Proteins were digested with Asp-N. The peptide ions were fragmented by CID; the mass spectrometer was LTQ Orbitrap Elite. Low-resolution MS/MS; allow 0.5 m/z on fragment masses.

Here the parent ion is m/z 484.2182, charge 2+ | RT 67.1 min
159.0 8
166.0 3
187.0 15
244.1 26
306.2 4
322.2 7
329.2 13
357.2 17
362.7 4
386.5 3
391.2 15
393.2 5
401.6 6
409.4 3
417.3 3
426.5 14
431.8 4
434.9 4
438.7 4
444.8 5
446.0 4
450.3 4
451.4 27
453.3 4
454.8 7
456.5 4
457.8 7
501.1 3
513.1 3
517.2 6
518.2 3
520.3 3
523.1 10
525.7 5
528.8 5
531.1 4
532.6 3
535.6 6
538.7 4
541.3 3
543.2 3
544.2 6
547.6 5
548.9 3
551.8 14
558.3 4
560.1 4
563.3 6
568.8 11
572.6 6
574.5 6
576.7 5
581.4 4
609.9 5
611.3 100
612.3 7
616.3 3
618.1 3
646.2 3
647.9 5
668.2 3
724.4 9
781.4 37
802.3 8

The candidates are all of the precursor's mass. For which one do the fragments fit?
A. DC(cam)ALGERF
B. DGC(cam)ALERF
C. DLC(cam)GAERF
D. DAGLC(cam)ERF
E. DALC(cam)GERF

Candidate D, DAGLC(cam)ERF.

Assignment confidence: secure
Interpreted peaks: 159.0 is a2 | 166.0 is y1 | 187.0 is b2 | 244.1 is b3 | 322.2 is y2 | 329.2 is a4 | 357.2 is b4 | 391.2 is y6++ | 517.2 is b5 | 611.3 is y4 | 612.3 is y4 iso1 | 646.2 is b6 | 724.4 is y5 | 781.4 is y6 | 802.3 is b7